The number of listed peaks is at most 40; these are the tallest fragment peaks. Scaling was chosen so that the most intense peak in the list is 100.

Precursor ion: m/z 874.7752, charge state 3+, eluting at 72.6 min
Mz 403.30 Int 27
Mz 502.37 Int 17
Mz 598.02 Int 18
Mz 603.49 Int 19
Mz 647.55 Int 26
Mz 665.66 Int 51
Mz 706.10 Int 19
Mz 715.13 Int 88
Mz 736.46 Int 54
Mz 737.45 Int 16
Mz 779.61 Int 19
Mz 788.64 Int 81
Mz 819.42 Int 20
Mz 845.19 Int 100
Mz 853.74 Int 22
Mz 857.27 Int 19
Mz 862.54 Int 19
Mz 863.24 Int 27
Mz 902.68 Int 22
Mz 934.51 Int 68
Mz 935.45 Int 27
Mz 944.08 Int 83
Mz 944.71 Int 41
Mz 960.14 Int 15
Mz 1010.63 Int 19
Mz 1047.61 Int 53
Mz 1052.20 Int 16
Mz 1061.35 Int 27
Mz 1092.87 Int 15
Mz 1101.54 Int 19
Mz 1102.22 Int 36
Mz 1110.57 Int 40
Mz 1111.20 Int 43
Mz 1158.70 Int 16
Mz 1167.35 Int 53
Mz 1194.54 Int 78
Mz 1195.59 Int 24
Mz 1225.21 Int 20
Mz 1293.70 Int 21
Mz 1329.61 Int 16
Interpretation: SVGIHLEPGPDGGLVM[Oxidation]LDDTTVLDR
Certainty: secure, 99%
PTMs: oxidation on M16
Calculated mass: 2621.3007 Da
Precursor mass error: +1.2 ppm
Bond coverage: 11 of 24
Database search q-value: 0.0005
Source protein: DNA-binding protein (BatF92_21130, A0A0P0F5E1)
Ion assignments: 403.30 y3; 502.37 y4; 598.02 y10²⁺; 603.49 y5; 647.55 y11²⁺; 665.66 b14²⁺; 706.10 b15-H2O²⁺; 715.13 b15²⁺; 736.46 b7; 737.45 b7+i; 779.61 b16-H2O²⁺; 788.64 b16²⁺; 819.42 y7; 845.19 b17²⁺; 862.54 a9; 902.68 b18²⁺; 934.51 y8; 935.45 y8+i; 944.08 y18²⁺; 960.14 b19²⁺; 1010.63 b20²⁺; 1047.61 y9; 1052.20 b21-H2O²⁺; 1061.35 b21²⁺; 1101.54 b22-H2O²⁺; 1110.57 b22²⁺; 1167.35 b23²⁺; 1194.54 y10; 1195.59 y10+i; 1293.70 y11; 1329.61 b14

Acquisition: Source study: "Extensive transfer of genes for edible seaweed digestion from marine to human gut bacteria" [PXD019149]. Sample organism: Bacteroides thetaiotaomicron. The protein sample was treated with trypsin for digestion. The mass spectrometer used was LTQ Orbitrap Classic, with CID as the fragmentation method. Expect fragment mass errors of up to 0.5 m/z.